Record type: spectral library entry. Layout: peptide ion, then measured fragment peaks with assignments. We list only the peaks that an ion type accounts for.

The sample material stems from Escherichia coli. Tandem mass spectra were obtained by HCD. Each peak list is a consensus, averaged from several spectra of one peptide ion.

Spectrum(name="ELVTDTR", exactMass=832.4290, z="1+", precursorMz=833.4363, masses=[72.081, 86.097, 112.087, 157.109, 175.119, 201.124, 215.140, 243.135, 276.166, 316.155, 318.131, 342.203, 373.184, 391.193, 475.216, 704.394, 815.426], heights=[7, 2, 2, 2, 13, 1, 1, 6, 100, 1, 1, 2, 1, 1, 4, 2, 5], annotation=["imm V", "imm L/I", "imm R-NH3", "y1-H2O", "y1", "internal VT", "a2", "b2", "y2", "internal VTD", "internal TDT", "b3", "y3-H2O", "y3", "y4-NH3", "y6", "precursor-H2O"])
Certainty: very high, 99%

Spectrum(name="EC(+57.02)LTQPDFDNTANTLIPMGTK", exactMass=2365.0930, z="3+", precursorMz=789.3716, masses=[183.149, 198.087, 211.144, 213.087, 216.098, 229.100, 230.113, 248.160, 262.085, 272.070, 286.122, 290.080, 305.182, 329.182, 360.155, 385.154, 387.169, 403.164, 436.221, 475.182, 486.201, 503.228, 504.210, 515.264, 533.275, 589.224, 614.259, 632.270, 646.359, 690.272, 759.443, 860.490, 956.524, 957.510, 974.534, 1045.571], heights=[3, 3, 3, 9, 5, 3, 6, 3, 3, 22, 3, 21, 11, 4, 3, 13, 5, 9, 5, 11, 19, 3, 5, 6, 100, 6, 7, 8, 18, 6, 10, 8, 3, 3, 15, 7], annotation=["internal IP-CO", "internal NT-H2O", "internal IP", "internal PD", "internal NT", "internal PM", "internal TQ", "y2", "a2", "b2-H2O", "internal PMG", "b2", "y3", "internal NTL", "internal PDF", "b3-H2O", "internal PMGT", "b3", "y4", "internal PDFD", "b4-H2O", "internal C(+57.02)LTQ", "b4", "y5-H2O", "y5", "internal PDFDN", "b5-H2O", "b5", "y6", "internal PDFDNT", "y7", "y8", "y9-H2O", "y9-NH3", "y9", "y10"])
Certainty: very high, 99%

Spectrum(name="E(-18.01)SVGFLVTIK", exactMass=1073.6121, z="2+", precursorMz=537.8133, masses=[84.045, 84.081, 86.097, 120.081, 129.102, 130.086, 147.113, 260.197, 270.145, 280.129, 298.140, 355.161, 361.244, 460.313, 474.234, 502.232, 573.397, 720.464, 777.487], heights=[29, 5, 100, 30, 10, 7, 17, 7, 4, 6, 12, 21, 17, 10, 5, 6, 22, 6, 14], annotation=["a1", "imm K-NH3", "imm L/I", "imm F", "y1-H2O", "y1-NH3", "y1", "y2", "a3", "b3-H2O", "b3", "b4", "y3", "y4", "a5", "b5", "y5", "y6", "y7"])
Certainty: very high, 99%

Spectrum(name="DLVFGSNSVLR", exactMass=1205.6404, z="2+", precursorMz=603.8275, masses=[120.081, 175.119, 201.124, 229.118, 288.203, 328.188, 457.246, 675.383, 732.401, 879.470, 978.546], heights=[41, 27, 100, 78, 15, 11, 14, 11, 54, 87, 15], annotation=["imm F", "y1", "a2", "b2", "y2", "b3", "b4-H2O", "y6", "y7", "y8", "y9"])
Certainty: very high, 99%

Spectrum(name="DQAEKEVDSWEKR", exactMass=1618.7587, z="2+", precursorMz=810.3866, masses=[158.093, 159.092, 175.119, 200.103, 201.087, 216.098, 226.083, 227.067, 244.093, 286.188, 297.120, 298.104, 303.215, 315.130, 329.182, 416.178, 427.147, 432.257, 444.173, 458.225, 472.241, 588.805, 618.336, 644.321, 653.325, 683.301, 688.844, 701.311, 705.369, 743.868, 744.364, 752.874, 800.380, 801.382, 801.880, 820.396, 915.406, 919.465, 1030.496, 1048.509, 1159.581, 1176.600, 1287.632, 1305.645, 1317.560, 1376.681, 1445.655], heights=[4, 6, 48, 3, 6, 6, 9, 15, 100, 3, 4, 7, 46, 51, 5, 6, 8, 7, 18, 5, 4, 22, 7, 6, 11, 9, 25, 21, 63, 13, 29, 21, 10, 20, 29, 40, 14, 53, 8, 81, 3, 52, 5, 25, 3, 23, 4], annotation=["y1-NH3", "imm W", "y1", "internal QA", "internal AE", "a2", "b2-H2O", "b2-NH3", "b2", "y2-NH3", "b3-H2O", "b3-NH3", "y2", "b3", "internal AEK", "a4", "b4-NH3", "y3", "b4", "internal AEKE", "internal KEVD", "y9^2", "y4", "y10-H2O^2", "y10^2", "b6-H2O", "y11^2", "b6", "y5", "y12-H2O^2", "y12-NH3^2", "y12^2", "b7", "precursor-H2O^2", "precursor-NH3^2", "y6", "b8", "y7", "y8-H2O", "y8", "y9-NH3", "y9", "y10-H2O", "y10", "b11", "y11", "b12"])
Certainty: very high, 99%